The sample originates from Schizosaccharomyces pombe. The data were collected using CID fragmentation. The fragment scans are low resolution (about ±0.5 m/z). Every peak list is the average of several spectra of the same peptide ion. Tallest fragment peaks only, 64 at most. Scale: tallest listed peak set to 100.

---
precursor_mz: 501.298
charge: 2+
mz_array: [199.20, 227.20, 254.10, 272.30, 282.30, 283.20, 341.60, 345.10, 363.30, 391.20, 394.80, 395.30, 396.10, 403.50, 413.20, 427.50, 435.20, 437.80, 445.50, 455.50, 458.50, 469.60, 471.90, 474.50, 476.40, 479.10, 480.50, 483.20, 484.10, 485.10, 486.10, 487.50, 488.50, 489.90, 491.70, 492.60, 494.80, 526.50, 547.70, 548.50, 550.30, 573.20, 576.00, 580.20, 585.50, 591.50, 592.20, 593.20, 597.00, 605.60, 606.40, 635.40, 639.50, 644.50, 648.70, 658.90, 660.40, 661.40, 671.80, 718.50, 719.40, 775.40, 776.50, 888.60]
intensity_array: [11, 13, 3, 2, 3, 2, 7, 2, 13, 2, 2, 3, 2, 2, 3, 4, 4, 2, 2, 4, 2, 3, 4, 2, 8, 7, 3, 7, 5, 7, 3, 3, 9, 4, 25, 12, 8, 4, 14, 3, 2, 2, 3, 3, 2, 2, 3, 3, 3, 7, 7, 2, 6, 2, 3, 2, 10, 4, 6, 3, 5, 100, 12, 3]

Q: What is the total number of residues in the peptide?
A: 9 residues long.

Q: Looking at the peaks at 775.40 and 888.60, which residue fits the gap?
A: The distance between the peaks is 113.20, which fits the residue mass of leucine or isoleucine (L/I), 113.08.

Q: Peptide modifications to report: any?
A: No.

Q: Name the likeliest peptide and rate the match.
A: LLDLALSEK 99%

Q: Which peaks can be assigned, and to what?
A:
- 363.30: y3
- 476.40: y4
- 660.40: y6
- 775.40: y7
- 888.60: y8
- 227.20: b2
- 455.50: b4
- 526.50: b5
- 639.50: b6
- 199.20: a2
- 661.40: y6 13C
- 776.50: y7 13C

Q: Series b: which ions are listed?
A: b2, b4, b5 and b6.

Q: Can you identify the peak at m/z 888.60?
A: m/z 888.60 = y8; the last 8 residues (LDLALSEK), charge 1+.

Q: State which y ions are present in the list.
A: y3, y4, y6, y7 and y8.